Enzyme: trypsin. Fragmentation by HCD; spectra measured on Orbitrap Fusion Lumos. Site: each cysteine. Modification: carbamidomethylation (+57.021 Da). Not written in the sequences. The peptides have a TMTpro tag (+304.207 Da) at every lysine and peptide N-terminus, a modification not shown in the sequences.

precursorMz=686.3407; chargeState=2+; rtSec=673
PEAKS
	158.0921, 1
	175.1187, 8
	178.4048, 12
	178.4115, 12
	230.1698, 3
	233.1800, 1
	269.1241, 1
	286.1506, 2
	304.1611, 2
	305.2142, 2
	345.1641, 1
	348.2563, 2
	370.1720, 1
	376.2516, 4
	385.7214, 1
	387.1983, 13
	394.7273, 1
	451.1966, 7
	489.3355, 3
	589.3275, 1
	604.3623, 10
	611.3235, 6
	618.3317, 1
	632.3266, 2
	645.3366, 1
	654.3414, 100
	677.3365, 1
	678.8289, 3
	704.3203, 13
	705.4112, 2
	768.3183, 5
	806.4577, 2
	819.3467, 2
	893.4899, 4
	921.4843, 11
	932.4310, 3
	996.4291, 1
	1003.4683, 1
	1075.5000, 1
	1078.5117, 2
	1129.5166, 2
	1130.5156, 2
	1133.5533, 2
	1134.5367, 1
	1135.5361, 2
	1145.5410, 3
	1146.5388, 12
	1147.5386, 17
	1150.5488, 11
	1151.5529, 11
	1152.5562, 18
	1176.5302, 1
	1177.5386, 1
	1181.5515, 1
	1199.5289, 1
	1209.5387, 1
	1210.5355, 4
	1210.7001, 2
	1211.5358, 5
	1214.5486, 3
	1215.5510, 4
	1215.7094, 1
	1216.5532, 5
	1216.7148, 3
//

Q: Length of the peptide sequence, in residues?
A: 9 residues long.

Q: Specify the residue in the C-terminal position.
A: R, that is, arginine.

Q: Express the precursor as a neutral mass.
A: The m/z less the proton mass (1.00728), all multiplied by 2, is 1370.667 Da.

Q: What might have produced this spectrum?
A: ALDTTDM(+15.99)ER 0.99

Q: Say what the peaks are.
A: {"654.3414": "precursor-CH4SO(2+)", "387.1983": "y3-CH4SO", "704.3203": "y6-CH4SO", "921.4843": "b6", "604.3623": "b3", "175.1187": "y1", "451.1966": "y3", "768.3183": "y6", "376.2516": "b1", "893.4899": "a6", "932.4310": "y8-CH4SO", "489.3355": "b2", "304.1611": "y2", "705.4112": "b4", "819.3467": "y7-CH4SO", "348.2563": "a1", "286.1506": "y2-H2O", "305.2142": "whole tag", "806.4577": "b5", "677.3365": "precursor-H2O(2+)", "996.4291": "y8", "158.0921": "y1-NH3"}

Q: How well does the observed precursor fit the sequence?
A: The expected m/z is 686.3409, making the error -0.3 ppm.

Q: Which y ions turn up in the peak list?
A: y1, y2, y3, y6 and y8.

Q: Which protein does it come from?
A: Transcription elongation factor SPT6 (SUPT6H, Q7KZ85), residues 442 to 450.

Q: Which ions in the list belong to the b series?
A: b1, b2, b3, b4, b5 and b6.